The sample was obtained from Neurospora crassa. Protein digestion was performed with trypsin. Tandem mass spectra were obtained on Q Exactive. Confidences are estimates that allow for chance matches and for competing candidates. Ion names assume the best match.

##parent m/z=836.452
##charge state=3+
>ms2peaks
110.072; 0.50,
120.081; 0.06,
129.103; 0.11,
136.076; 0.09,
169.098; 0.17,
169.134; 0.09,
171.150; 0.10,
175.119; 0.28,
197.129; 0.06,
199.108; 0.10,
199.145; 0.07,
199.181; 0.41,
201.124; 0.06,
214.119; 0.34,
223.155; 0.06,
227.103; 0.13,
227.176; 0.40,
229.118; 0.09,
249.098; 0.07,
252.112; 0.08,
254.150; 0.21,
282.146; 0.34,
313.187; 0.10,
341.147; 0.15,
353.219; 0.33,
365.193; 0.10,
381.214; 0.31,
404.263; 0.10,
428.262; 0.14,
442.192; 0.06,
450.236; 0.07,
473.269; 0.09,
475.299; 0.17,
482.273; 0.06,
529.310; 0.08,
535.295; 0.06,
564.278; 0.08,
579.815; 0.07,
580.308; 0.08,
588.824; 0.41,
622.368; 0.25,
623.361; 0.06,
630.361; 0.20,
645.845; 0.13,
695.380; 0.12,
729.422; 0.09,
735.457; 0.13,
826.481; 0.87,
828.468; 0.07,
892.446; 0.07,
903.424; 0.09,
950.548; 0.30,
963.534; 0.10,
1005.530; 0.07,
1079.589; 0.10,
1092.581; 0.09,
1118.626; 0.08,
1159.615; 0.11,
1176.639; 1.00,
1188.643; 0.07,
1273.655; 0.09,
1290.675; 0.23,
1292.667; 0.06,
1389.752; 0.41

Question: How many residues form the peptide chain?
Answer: Number of residues: 23.

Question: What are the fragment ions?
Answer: y1 175.119 | y4 428.262 | y5 529.310 | y6 630.361 | y7 729.422 | y8 826.481 | y9 963.534 | y9(2+) 482.273 | y10 1092.581 | y13 1389.752 | y13(2+) 695.380 | b2 227.176 | b9 1005.530 | b10 1118.626 | y9-H2O(2+) 473.269 | y22-H2O(2+) 1188.643 | a2 199.181 | int(PVG) 254.150 | int(LNH) 365.193 | int(PTVEH) 564.278 | imm H 110.072

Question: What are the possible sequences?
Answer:
  LLVEEGLNHLPTVEHPVTTPVGR (0.90)

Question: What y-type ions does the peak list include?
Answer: y1, y4, y5, y6, y7, y8, y9, y10 and y13.

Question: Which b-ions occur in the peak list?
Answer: b2, b9 and b10.